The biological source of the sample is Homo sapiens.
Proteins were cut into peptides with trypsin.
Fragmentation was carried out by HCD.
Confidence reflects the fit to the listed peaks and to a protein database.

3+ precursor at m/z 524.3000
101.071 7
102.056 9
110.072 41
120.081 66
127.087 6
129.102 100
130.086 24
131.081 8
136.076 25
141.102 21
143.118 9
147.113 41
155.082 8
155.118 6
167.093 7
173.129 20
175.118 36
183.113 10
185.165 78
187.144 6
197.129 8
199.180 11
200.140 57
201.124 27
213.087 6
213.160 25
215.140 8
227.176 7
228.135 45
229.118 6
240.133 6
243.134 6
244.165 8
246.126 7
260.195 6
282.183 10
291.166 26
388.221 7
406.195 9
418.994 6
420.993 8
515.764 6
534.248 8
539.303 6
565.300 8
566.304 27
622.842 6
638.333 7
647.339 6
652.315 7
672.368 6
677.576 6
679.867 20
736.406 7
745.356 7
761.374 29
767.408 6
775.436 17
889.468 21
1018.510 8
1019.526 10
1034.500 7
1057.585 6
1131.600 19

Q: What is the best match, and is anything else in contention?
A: VLNILEKNIQDGSK - very strong

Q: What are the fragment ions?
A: y_1-H2O at 129.102, a_2 at 185.165, y_1 at 147.113, y_7 at 761.374, y_10 2+ at 566.304, y_3 at 291.166, b_2 at 213.160, y_1-NH3 at 130.086, y_8 at 889.468, y_12 2+ at 679.867, y_10 at 1131.600, immonium E at 102.056, y_4 at 406.195, y_9 at 1018.510, y_5 at 534.248, immonium Q at 101.071, y_13 2+ at 736.406, y_11 2+ at 622.842, y_6 at 647.339

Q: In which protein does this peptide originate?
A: Nipped-B-like protein (NIPBL, Q6KC79), residues 1265 to 1278.

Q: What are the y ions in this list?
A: y1, y3, y4, y5, y6, y7, y8, y9, y10, y11, y12 and y13.

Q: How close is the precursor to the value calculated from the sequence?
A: The calculated m/z is 524.2982, so the error is +3.5 ppm.